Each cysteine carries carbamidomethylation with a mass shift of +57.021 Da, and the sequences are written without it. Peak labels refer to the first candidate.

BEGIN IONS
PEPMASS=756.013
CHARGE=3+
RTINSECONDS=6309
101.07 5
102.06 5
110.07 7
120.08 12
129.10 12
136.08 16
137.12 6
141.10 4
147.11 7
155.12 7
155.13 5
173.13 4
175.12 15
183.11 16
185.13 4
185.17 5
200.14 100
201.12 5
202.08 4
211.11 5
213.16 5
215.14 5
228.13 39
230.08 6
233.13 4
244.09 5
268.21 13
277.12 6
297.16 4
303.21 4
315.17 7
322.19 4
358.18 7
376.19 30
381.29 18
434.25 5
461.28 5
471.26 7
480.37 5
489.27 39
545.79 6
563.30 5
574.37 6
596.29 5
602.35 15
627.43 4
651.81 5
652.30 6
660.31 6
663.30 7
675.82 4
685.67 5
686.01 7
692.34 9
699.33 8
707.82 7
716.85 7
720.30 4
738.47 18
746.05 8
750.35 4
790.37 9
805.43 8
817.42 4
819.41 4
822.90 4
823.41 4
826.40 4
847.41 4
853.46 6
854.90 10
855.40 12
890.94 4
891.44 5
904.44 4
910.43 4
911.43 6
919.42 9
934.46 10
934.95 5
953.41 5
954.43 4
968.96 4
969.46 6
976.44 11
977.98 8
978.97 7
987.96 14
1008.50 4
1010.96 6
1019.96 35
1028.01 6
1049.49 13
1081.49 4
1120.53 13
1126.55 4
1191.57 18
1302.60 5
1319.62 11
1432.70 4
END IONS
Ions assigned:
  175.12 y1 +R
  303.21 y2 +K
  434.25 y3 +M
  563.30 y4 +E
  692.34 y5 +E
  805.43 y6 +L
  934.46 y7 +E
  1049.49 y8 +D
  1120.53 y9 +A
  1191.57 y10 +A
  596.29 y10 2+
  1319.62 y11 +Q
  660.31 y11 2+
  1432.70 y12 +I
  716.85 y12 2+
  790.37 y13 2+ +M(ox)
  854.90 y14 2+ +E
  919.42 y15 2+ +E
  976.44 y16 2+ +N
  1019.96 y17 2+ +S
  228.13 b2 +NL
  315.17 b3 +S
  1302.60 y11-NH3
  651.81 y11-NH3 2+
  822.90 y14-CH4SO 2+
  987.96 y17-CH4SO 2+
  1010.96 y17-H2O 2+
  211.11 b2-NH3
  297.16 b3-H2O
  200.14 a2
  750.35 precursor-NH3 3+
  173.13 LS-CO internal
  183.11 LS-H2O internal
  201.12 LS internal
  202.08 SN internal
  244.09 NE internal
  101.07 imm. Q
  102.06 imm. E
  652.30 y11-NH3 2+ M+1
  855.40 y14 2+ M+1
Possible sequences: {"NLSNEEM(ox)IQAADELEEMKR": 0.99}
Chemical formula: C91H152N26O37S2
Calculated monoisotopic mass: 2265.0253 Da
Intensity explained: 51%
Backbone bonds with an ion: 17 of 18
Source protein: Transcription elongation factor A protein-like 1 (TCEAL1, Q15170)
Protein's organism: Homo sapiens

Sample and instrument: In terms of species, the sample is from Homo sapiens. Digestion enzyme: trypsin. Peptides were fragmented with HCD.